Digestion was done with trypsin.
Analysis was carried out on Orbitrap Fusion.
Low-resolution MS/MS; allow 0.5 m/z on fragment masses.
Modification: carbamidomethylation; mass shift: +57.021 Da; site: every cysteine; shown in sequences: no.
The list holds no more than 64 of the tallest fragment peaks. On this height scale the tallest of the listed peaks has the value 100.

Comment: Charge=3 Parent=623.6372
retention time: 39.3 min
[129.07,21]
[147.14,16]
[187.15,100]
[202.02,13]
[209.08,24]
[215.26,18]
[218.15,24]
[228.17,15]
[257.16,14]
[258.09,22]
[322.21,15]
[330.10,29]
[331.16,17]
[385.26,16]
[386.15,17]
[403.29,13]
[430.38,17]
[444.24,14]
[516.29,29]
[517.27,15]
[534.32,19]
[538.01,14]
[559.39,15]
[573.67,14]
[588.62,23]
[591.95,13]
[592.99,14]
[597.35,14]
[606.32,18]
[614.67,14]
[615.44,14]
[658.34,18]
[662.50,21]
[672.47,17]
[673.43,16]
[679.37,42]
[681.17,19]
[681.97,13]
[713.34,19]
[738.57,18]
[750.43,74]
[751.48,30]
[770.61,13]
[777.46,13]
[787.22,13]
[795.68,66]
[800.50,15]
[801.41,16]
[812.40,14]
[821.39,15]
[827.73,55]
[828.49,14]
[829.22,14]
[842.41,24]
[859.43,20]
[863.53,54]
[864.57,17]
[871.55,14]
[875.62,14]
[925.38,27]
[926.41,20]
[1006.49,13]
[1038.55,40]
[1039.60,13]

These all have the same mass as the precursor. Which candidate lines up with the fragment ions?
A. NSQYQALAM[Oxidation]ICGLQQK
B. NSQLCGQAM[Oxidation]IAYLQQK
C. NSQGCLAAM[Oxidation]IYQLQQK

Result: B, NSQLCGQAM[Oxidation]IAYLQQK.

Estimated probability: 99%
Peak labels: 129.07 y1-18 | 147.14 y1 | 257.16 y2-18 | 330.10 b3 | 385.26 y3-18 | 403.29 y3 | 430.38 b8^2 | 516.29 y4 | 679.37 y5 | 750.43 y6 | 751.48 y6 isotope | 770.61 y13^2 | 859.43 b8 | 863.53 y7 | 864.57 y7 isotope | 1006.49 b9